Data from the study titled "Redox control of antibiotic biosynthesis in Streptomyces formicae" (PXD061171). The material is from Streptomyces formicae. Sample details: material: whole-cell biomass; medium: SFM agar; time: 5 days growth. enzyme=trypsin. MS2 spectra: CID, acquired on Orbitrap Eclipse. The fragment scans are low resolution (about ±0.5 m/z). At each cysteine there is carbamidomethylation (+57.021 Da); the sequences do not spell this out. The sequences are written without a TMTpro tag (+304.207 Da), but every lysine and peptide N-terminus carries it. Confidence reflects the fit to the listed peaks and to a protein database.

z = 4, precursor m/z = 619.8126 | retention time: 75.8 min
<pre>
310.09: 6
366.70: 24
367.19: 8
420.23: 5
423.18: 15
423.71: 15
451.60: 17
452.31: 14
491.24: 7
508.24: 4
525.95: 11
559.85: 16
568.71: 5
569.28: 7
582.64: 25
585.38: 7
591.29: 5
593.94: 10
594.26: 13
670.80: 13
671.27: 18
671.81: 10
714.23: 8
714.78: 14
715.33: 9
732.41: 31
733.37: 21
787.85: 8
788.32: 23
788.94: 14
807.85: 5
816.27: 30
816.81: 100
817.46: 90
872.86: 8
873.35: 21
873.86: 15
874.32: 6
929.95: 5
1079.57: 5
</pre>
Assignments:
569.28 → y4
671.27 → y11++
714.78 → y12++
787.85 → y13++
816.81 → y14++
873.35 → y15++
582.64 → y15+++
929.95 → y16++
420.23 → b1
491.24 → b2
732.41 → b4
366.70 → b4++
715.33 → b4-NH3
591.29 → a3
817.46 → a5
Candidates:
- DAQILGFSGDSEFVHHAWR (high)
Molecular formula: C106[13C]7H163N29[15N]2O32 | Mass error: -1.7 ppm | Share of listed intensity explained: 56% | Cleavages seen: 9 of 18 | Protein's organism: Streptomyces formicae | Observed mass: 2475.221 Da | Residues whose order the peaks leave open: G9-H15, H16-R19